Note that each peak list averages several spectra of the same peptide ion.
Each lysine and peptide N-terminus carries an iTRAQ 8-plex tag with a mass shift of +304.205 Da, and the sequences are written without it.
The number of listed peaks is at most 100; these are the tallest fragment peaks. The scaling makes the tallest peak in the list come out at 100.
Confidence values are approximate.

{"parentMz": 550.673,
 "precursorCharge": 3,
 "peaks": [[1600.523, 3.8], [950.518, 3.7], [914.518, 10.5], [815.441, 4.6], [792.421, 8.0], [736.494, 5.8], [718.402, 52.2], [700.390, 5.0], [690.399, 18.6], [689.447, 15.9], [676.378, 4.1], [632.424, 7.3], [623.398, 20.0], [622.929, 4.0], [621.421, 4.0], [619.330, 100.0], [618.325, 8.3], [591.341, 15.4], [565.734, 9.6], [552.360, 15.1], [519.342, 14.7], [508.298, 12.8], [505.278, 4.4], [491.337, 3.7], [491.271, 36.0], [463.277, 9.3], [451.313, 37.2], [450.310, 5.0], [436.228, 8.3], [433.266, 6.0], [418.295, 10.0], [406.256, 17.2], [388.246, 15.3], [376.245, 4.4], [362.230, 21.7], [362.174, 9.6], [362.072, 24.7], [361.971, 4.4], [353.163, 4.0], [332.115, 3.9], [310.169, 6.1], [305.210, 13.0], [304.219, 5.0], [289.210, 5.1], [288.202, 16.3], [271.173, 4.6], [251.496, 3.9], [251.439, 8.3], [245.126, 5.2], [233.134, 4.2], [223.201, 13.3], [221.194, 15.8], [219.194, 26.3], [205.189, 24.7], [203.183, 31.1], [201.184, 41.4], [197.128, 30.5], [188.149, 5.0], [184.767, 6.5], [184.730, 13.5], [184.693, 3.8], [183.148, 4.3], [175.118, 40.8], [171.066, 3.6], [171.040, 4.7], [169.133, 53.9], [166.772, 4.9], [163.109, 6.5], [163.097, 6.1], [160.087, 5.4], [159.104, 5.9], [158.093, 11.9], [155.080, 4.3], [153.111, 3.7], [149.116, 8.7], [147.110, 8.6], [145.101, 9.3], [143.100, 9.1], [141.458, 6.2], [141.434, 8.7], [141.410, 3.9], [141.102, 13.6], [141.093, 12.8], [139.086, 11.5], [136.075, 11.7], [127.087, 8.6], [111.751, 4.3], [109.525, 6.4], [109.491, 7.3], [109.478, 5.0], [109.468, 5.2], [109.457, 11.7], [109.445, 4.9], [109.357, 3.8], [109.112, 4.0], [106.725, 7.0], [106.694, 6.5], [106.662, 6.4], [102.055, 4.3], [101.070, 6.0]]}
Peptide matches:
#1 GEQVPVIATK, probability 99%
Modifications: only the fixed ones; Intensity explained: 31%; Cleavages seen: 9 of 9; From protein: Magnesium-chelatase subunit ChlI-1, chloroplastic (CHLI1, P16127); Position in protein: 168-177; Taxon: Arabidopsis thaliana; Order not fixed by the main ion series: none
Fragment annotation: 451.313 -> y1; 552.360 -> y2; 623.398 -> y3; 736.494 -> y4; 362.230 -> b1; 491.271 -> b2; 619.330 -> b3; 718.402 -> b4; 815.441 -> b5; 914.518 -> b6; 700.390 -> b4-H2O; 463.277 -> a2; 591.341 -> a3; 690.399 -> a4; 101.070 -> Imm-Q; 102.055 -> Imm-E; 305.210 -> intact tag

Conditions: The sample was prepared from Arabidopsis thaliana. Fragmentation was carried out by HCD.